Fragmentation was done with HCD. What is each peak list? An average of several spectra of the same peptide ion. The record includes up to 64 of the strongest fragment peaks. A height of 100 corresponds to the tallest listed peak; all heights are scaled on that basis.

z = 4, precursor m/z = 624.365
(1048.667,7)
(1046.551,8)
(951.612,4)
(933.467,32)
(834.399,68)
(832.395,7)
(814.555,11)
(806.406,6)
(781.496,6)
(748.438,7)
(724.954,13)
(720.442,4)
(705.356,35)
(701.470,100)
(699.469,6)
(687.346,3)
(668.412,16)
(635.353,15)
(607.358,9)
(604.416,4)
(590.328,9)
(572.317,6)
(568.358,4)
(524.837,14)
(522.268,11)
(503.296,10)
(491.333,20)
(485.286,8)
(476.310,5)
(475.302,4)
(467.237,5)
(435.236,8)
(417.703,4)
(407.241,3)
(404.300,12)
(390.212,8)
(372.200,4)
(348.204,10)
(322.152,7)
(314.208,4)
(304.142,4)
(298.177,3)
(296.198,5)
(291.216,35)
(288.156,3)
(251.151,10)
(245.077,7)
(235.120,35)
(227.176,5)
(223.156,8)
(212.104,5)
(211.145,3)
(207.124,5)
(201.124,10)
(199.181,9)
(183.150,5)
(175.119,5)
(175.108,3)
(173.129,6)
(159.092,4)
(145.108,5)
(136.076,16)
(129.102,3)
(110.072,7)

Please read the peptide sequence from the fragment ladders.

The neutral mass calculated from the precursor m/z 624.365 and charge 4+ is 2493.431 Da.

y ladder as read from the C-terminus, with water plus a proton (19.018) as the base:
y1 291.216: +272.198 = K(+144.10)
y2 404.300: +113.084 = L/I
y3 491.333: +87.033 = S
y4 604.416: +113.083 = L/I
y5 701.470: +97.054 = P
y6 814.555: +113.085 = L/I
y7 951.612: +137.057 = H
y8 1048.667: +97.055 = P
Final y -> MH+: 1445.77 = an unassigned stretch

From the N-terminus, the b series, with one proton (1.007) as its origin:
b(n) 390.212: +389.205 = a gap, perhaps M + N, after taking off the terminal +144.10
b(n) 503.296: +113.084 = L/I
b(n) 590.328: +87.032 = S
b(n) 705.356: +115.028 = D
b(n) 834.399: +129.043 = E
b(n) 933.467: +99.068 = V
b(n) 1046.551: +113.084 = L/I

From b 1046.551, y 1048.667 and the neutral mass: 400.23 = an unassigned stretch

These steps get as far as (389.205 Da)LSDEVL(400.23 Da)PHLPLSLK(itraq4), leaving the gaps open. L stands for leucine or isoleucine, which have the same mass.

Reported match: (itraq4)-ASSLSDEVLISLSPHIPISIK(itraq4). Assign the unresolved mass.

- (itraq4)-ASS: calculated 389.203, observed 389.205
- ISLS: calculated 400.232, observed 400.23
Whole peptide: calculated 2493.430 Da, measured 2493.431.

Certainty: firm
Peak labels:
- 110.072: Imm-H
- 145.108: whole tag
- 173.129: int. SL-28
- 183.150: int. IP-28
- 199.181: int. LI-28
- 201.124: int. SL
- 207.124: int. PH-28
- 211.145: int. IP
- 223.156: int. HI-28
- 227.176: int. LI
- 235.120: int. PH
- 245.077: int. DE
- 251.151: int. HI
- 288.156: int. SSL
- 291.216: y(1)
- 296.198: int. LIS-18
- 298.177: int. LSP
- 304.142: int. SPH-18
- 314.208: int. LIS
- 322.152: int. SPH
- 348.204: int. PHI
- 372.200: b(3)-18
- 390.212: b(3)
- 404.300: y(2)
- 435.236: int. LSPH
- 475.302: a(4)
- 476.310: y(7)(2+)
- 485.286: b(4)-18
- 491.333: y(3)
- 503.296: b(4)
- 524.837: y(8)(2+)
- 568.358: y(9)(2+)
- 572.317: b(5)-18
- 590.328: b(5)
- 604.416: y(4)
- 668.412: y(11)(2+)
- 687.346: b(6)-18
- 701.470: y(5)
- 705.356: b(6)
- 724.954: y(12)(2+)
- 781.496: y(13)(2+)
- 806.406: a(7)
- 814.555: y(6)
- 834.399: b(7)
- 933.467: b(8)
- 951.612: y(7)
- 1046.551: b(9)
- 1048.667: y(8)